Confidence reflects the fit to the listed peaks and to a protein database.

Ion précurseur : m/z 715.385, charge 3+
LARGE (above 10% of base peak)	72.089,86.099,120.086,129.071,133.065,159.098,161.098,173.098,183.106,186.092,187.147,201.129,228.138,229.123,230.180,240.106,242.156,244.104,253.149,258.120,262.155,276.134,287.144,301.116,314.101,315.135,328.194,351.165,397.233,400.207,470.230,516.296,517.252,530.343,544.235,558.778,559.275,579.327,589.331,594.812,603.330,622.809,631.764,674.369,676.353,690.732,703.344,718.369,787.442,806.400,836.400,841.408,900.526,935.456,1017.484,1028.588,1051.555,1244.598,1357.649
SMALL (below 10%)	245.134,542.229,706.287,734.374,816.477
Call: VEVEGPTEFQGAILASVNQR (confidence 0.90)
Share of listed intensity explained: 37% | Bond coverage: 9 of 19 | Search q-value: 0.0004
Annotation:
m/z 674.369: y(6)
m/z 603.330: y(5)
m/z 229.123: b(2)
m/z 201.129: a(2)
m/z 787.442: y(7)
m/z 1028.588: y(10)
m/z 516.296: y(4)
m/z 328.194: b(3)
m/z 900.526: y(8)
m/z 1244.598: b(12)
m/z 841.408: b(8)
m/z 400.207: y(3)-NH3
m/z 86.099: immonium L/I
m/z 1357.649: b(13)
m/z 242.156: int. GAI

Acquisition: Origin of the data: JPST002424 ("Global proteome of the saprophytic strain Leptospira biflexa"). Conditions of this sample: organism: Leptospira biflexa; strain: serovar Patoc strain Patoc 1 (Paris); fraction: gel section 9. The peptides result from digestion with trypsin. The data come from Q Exactive.